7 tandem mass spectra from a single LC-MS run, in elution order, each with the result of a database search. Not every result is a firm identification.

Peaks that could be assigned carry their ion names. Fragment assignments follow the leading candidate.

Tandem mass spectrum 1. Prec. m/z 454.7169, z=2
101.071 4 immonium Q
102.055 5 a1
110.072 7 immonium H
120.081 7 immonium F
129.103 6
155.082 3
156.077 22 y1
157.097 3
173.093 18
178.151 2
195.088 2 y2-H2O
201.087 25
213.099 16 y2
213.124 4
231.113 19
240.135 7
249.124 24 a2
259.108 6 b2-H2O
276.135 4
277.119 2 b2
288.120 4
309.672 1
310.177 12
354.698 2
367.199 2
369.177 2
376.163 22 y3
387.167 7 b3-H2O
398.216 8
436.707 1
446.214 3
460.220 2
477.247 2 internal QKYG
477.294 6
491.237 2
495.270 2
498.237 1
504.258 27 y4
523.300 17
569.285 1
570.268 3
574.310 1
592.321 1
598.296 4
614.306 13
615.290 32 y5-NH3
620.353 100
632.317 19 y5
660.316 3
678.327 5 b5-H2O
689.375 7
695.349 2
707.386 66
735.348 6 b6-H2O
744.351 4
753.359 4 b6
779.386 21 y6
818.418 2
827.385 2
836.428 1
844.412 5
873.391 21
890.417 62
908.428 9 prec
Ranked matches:
#1 EFQKYGH | 90%
PTMs: none
Elemental formula: C42H57N11O12
Precursor neutral mass: 907.419 Da
Another precursor seems to contribute: AESPGRPPP [z=2] - b2 201.087, y2 213.124, b3 288.120, y3 310.177, y5 523.300, b6 598.296, y6 620.353, b7 695.349, y7 707.386, y8 836.428

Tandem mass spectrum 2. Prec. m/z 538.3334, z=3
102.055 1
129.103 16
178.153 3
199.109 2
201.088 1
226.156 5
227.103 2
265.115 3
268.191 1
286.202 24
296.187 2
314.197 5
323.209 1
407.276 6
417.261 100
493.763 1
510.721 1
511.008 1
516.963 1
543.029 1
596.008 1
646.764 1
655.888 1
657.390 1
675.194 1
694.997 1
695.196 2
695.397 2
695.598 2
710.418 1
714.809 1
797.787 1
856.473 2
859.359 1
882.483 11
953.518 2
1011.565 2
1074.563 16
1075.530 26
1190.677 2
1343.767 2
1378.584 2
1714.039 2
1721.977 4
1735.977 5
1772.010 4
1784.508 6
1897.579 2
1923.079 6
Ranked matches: no confident match
Precursor neutral mass: 1611.978 Da

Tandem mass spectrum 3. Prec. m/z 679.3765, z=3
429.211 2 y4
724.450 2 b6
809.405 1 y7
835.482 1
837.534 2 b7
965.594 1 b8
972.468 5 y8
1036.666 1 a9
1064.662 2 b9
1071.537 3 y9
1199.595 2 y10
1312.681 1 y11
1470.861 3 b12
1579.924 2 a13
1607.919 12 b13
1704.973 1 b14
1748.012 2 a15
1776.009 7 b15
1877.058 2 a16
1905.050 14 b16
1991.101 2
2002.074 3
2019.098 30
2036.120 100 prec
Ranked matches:
#1 IQRTPKIQVYSRHPAEN-(amid) | 99%
PTMs: amidation on the C-terminus
Elemental formula: C89H146N30O25
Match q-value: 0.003
Precursor neutral mass: 2035.108 Da

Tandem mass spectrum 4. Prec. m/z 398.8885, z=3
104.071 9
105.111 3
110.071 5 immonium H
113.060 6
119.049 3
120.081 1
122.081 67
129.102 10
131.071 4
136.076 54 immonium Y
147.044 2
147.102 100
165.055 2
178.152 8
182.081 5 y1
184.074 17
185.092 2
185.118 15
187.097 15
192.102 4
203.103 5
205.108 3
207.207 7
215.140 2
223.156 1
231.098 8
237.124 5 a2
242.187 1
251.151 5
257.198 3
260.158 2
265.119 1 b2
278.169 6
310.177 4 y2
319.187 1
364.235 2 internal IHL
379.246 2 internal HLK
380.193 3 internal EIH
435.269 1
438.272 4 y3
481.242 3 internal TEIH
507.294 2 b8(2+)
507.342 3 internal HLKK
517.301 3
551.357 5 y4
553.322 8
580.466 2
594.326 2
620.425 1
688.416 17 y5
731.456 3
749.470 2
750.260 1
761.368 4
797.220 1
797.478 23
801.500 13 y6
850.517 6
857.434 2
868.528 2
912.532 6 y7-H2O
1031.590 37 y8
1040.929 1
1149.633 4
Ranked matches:
#1 YTEIHLKKY | 99%
PTMs: none
Elemental formula: C57H87N13O15
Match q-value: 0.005
Precursor neutral mass: 1193.644 Da

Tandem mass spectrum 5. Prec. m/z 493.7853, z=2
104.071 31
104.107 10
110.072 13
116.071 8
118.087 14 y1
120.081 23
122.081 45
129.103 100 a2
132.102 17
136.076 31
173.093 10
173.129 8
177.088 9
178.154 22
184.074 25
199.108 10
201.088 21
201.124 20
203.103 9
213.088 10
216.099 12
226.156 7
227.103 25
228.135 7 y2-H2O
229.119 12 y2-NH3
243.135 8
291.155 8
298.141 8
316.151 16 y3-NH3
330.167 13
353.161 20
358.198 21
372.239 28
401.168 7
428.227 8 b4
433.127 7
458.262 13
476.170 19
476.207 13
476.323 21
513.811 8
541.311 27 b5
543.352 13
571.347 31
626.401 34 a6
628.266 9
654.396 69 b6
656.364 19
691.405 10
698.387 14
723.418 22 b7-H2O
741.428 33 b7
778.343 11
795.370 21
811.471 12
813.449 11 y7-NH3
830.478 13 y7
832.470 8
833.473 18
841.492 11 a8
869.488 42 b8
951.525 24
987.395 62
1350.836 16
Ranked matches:
#1 GVDRIISQV | 98%
PTMs: none
Elemental formula: C42H75N13O14
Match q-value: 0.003
Precursor neutral mass: 985.556 Da

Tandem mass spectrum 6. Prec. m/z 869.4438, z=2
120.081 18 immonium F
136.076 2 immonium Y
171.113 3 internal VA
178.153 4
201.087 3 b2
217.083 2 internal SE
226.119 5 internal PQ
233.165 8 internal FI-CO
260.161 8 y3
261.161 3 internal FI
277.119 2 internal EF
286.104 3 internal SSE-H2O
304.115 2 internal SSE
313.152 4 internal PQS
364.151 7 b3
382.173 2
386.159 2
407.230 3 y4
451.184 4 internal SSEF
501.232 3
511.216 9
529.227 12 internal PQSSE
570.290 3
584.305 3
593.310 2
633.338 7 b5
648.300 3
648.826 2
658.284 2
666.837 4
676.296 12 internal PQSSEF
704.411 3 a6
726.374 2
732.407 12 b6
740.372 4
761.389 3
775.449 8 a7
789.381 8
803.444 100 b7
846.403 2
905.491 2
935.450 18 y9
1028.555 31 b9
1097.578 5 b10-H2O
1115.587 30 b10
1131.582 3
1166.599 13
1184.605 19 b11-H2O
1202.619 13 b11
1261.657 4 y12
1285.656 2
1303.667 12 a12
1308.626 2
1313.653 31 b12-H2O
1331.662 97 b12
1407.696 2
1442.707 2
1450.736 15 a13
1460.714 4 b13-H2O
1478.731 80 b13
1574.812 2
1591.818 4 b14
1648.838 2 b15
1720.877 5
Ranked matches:
#1 AEYLRVAPQSSEFIGA | 99%
PTMs: none
Elemental formula: C78H120N20O25
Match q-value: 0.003
Precursor neutral mass: 1736.873 Da

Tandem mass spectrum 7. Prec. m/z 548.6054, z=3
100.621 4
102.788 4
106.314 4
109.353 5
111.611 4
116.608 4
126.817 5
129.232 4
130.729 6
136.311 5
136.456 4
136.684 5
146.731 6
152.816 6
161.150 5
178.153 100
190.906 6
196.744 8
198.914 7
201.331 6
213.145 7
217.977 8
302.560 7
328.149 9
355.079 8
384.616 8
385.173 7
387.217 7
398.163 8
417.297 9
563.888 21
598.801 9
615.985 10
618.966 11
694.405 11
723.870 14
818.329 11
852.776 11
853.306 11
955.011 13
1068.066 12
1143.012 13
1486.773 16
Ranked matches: none found
Precursor neutral mass: 1642.794 Da

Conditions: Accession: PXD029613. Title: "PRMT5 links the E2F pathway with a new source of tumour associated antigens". The sample material stems from Homo sapiens. Protease treatment was omitted before the peptides were measured. The measurements were made on Orbitrap Fusion Lumos.